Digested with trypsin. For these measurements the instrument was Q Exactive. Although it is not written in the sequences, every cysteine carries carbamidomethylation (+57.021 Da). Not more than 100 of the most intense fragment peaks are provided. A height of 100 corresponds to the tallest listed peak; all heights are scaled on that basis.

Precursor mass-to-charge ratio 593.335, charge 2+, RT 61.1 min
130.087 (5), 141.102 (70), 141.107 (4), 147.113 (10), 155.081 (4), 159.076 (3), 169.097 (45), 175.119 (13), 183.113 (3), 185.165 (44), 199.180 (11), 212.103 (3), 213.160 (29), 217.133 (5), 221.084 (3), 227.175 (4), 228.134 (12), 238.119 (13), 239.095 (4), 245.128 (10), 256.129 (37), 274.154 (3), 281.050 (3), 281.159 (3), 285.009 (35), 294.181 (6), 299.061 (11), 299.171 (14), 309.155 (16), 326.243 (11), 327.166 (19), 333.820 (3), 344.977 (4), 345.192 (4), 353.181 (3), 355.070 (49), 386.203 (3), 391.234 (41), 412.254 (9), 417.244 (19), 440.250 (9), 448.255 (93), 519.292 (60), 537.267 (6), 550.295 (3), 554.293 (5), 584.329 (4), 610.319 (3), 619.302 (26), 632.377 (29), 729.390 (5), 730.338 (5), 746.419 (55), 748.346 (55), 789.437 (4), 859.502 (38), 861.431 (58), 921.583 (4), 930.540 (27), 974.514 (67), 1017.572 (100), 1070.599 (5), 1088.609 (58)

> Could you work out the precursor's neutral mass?
1184.655 Da; that is (m/z − 1.00728) times 2.

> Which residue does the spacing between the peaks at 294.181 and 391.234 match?
Between the peaks lies a gap of 97.053, matching proline (P), for which the residue mass is 97.053.

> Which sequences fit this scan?
1. PASALNLAGPFK (confidence 0.99)

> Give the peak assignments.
{"y1-17": 130.087, "a2": 141.102, "y1": 147.113, "int. GP": 155.081, "int. AS": 159.076, "b2": 169.097, "int. PF-28": 217.133, "a3": 228.134, "b3-18": 238.119, "int. PF": 245.128, "b3": 256.129, "y2": 294.181, "a4": 299.171, "b4-18": 309.155, "b4": 327.166, "int. SALN": 386.203, "y3": 391.234, "a5": 412.254, "b5": 440.250, "y4": 448.255, "y5": 519.292, "b6-17": 537.267, "b6": 554.293, "precursor-18^2": 584.329, "y6": 632.377, "y7-17": 729.390, "y7": 746.419, "y8": 859.502, "y9": 930.540, "y10": 1017.572, "y11-18": 1070.599, "y11": 1088.609}

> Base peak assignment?
m/z 1017.572 is labelled y10, which refers to the last 10 residues (SALNLAGPFK), charge 1+.